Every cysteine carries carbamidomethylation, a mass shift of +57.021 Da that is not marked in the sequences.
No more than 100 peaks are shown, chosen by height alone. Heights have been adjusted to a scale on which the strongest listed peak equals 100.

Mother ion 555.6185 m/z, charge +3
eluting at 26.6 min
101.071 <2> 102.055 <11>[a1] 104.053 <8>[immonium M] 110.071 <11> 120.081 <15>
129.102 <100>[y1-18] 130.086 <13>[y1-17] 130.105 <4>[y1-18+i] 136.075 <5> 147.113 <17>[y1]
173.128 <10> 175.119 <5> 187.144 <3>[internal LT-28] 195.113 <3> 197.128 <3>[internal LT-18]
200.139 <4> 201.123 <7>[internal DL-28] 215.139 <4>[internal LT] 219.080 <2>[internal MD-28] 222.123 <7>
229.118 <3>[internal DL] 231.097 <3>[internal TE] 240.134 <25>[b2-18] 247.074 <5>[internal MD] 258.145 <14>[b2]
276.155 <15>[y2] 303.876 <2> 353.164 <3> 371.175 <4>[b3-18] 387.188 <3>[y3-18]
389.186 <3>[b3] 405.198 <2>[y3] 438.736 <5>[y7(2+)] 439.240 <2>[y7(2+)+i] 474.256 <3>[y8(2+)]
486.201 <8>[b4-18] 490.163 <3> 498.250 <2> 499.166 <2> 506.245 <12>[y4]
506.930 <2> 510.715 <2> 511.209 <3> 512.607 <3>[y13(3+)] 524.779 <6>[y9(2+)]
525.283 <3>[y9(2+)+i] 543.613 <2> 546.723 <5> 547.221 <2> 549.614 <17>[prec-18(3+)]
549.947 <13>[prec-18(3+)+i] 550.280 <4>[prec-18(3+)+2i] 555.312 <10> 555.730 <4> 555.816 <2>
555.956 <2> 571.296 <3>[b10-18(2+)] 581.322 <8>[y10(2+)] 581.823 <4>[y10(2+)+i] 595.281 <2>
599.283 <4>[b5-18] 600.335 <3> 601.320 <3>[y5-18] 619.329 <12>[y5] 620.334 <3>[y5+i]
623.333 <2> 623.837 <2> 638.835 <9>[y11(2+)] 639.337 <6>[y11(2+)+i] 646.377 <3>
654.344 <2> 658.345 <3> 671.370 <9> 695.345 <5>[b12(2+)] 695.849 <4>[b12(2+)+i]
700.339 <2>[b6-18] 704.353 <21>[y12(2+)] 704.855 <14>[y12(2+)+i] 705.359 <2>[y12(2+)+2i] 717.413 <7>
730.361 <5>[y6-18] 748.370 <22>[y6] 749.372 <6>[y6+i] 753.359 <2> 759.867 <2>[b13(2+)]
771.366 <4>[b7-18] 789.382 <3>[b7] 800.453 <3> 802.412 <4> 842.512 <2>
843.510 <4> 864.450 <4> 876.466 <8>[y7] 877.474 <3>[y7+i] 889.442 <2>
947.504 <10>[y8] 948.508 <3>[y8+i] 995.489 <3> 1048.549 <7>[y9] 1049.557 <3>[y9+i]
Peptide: EKMDLTAKELTEEK, probability 99%
Molecular formula: C70H121N17O27S; Protein match: Malate dehydrogenase, cytoplasmic (MDH1, P40925); Organism: Homo sapiens; Measured neutral mass: 1663.834 Da; Stretches of unproven order: none
Apparently also in the isolation window: KAITDAAMM[+15.9949]AEELKK (3+), giving 200.139 b2, 600.335 b6, 646.377 y5, 671.370 b7, 717.413 y6, 802.412 b8, 864.450 y7, 995.489 y8

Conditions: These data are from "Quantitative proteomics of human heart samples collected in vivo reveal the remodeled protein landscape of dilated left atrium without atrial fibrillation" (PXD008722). This sample is of Homo sapiens origin. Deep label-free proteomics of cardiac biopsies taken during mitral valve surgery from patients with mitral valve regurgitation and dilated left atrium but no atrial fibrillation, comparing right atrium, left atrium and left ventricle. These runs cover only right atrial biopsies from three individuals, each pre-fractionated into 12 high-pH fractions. The sample: material: right atrium biopsy; clinical group: mitral valve regurgitation; fraction: 2. Protease used: trypsin. Spectra from Q Exactive, fragmentation method HCD.